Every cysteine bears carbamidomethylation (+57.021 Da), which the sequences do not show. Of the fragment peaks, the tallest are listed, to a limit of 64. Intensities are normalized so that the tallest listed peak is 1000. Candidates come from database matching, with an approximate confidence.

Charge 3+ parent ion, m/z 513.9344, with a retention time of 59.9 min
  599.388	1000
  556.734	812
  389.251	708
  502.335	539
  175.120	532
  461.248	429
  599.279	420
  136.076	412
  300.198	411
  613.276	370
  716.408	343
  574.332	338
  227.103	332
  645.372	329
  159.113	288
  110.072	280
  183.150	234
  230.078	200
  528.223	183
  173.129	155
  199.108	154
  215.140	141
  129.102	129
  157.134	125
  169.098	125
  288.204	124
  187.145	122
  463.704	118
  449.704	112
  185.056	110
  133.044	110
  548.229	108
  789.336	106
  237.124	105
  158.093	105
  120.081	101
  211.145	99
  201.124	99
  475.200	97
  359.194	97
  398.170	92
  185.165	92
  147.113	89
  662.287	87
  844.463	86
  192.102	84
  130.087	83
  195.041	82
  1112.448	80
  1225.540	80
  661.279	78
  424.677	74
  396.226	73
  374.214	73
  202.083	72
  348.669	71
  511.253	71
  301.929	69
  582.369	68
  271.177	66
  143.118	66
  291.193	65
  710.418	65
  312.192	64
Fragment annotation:
ion	m/z
y1	175.120
y3	374.214
y4	461.248
y5	574.332
y6	645.372
y7	716.408
y8	844.463
b2	230.078
b4	398.170
b5	511.253
y1-NH3	158.093
a2	202.083
NPAL internal	396.226
Leading candidate: DNPALNAQAALSQAR [very high, 99%]
Mods: none | Monoisotopic mass: 1538.7801 Da | Error: +0.8 ppm | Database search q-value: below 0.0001 | Source protein: Protein ZNRD2 (ZNRD2, O60232) | Location: 83-97 | Precursor neutral mass: 1538.781 Da | Residues whose order the peaks leave open: D1-N2, P3-A4, N6-A7, Q13-A14

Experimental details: The origin of the sample is Homo sapiens. Experimental condition: time: 7 h; method: label-free. Digested with trypsin. The technique used to fragment the peptides was HCD.